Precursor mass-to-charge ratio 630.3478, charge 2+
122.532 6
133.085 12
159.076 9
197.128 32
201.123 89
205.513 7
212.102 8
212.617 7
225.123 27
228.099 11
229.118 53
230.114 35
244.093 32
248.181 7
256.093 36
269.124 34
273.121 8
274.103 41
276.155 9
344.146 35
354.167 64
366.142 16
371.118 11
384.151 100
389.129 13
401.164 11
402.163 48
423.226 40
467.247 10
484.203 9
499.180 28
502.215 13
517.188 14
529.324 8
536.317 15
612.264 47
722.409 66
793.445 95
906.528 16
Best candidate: (pyro)-QIELASVLFEK
Match probability: 0.60
Also possible: (pyro)-QIEIASVLFEK (0.40)
These differ only by I and L, which have the same mass.
Measured neutral mass: 1258.681 Da
Peaks accounted for for the leading candidate: 197.128 is a2 | 225.123 is b2 | 276.155 is y2 | 354.167 is b3 | 423.226 is y3 | 467.247 is b4 | 722.409 is y6 | 793.445 is y7 | 906.528 is y8

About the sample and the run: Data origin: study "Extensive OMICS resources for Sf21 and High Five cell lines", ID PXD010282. The study covers Spodoptera frugiperda and Trichoplusia ni. Experimental condition: strain: High Five; material: cells; extract: tryptic peptides, high pH reversed-phase prefractionated; method: MaxQuant Andromeda peak list, HCD FTMS. enzyme=trypsin. Peaks come from MaxQuant's processed lists, in which most multiply charged fragments are given as 1+.